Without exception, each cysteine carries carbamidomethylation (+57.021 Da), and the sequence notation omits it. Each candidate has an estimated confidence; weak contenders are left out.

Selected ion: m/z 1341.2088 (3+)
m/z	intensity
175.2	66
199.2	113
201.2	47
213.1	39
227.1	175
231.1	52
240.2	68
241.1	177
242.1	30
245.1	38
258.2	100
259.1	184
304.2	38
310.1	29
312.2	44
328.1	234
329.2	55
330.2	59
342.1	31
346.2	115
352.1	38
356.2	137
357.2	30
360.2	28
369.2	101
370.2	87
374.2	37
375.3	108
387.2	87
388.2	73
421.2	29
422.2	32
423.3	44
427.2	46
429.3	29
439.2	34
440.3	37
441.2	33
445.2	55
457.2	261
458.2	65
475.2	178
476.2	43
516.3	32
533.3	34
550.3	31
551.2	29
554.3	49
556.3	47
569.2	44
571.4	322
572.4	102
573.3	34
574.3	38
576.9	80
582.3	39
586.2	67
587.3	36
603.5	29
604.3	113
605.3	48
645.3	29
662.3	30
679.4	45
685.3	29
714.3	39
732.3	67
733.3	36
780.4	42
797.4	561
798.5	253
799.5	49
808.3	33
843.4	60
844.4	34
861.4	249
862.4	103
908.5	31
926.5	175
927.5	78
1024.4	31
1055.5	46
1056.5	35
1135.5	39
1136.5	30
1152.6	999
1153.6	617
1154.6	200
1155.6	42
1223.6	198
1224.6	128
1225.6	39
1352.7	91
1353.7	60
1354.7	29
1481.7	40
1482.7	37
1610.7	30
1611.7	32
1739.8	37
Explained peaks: 175.2 (y1) | 227.1 (b2-18) | 245.1 (b2) | 304.2 (y2) | 328.1 (b3-18) | 346.2 (b3) | 375.3 (y3) | 457.2 (b4-18) | 458.2 (b4-18+i) | 475.2 (b4) | 476.2 (b4+i) | 554.3 (y5-17) | 571.4 (y5) | 572.4 (y5+i) | 576.9 (y10^2) | 586.2 (b5-18) | 604.3 (b5) | 605.3 (b5+i) | 714.3 (b6-18) | 732.3 (b6) | 733.3 (b6+i) | 797.4 (y7) | 798.5 (y7+i) | 843.4 (b7-18) | 861.4 (b7) | 862.4 (b7+i) | 908.5 (y8-18) | 926.5 (y8) | 927.5 (y8+i) | 1024.4 (b8) | 1055.5 (y9) | 1056.5 (y9+i) | 1152.6 (y10) | 1153.6 (y10+i) | 1223.6 (y11) | 1224.6 (y11+i) | 1352.7 (y12) | 1353.7 (y12+i) | 1481.7 (y13) | 1482.7 (y13+i)
Match: [+42.0106]-SDTEEQEYEEEQAEDEEAVEEEEAPEEPEPVAER
Posterior probability: 99%
Molecular formula: C164H241N39O79; Mass error: +0.1 ppm; Backbone bonds with an ion: 18 of 33; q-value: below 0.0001; From protein: Troponin T, slow skeletal muscle (Tnnt1, O88346); Protein's organism: Mus musculus; Order taken from the database: S1-D2, E9-E21, P28-E29, P30-V31

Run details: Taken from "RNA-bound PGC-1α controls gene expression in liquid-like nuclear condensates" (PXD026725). The sample material stems from Mus musculus. Digestion protease: trypsin. Fragment m/z values are accurate only to about 0.5.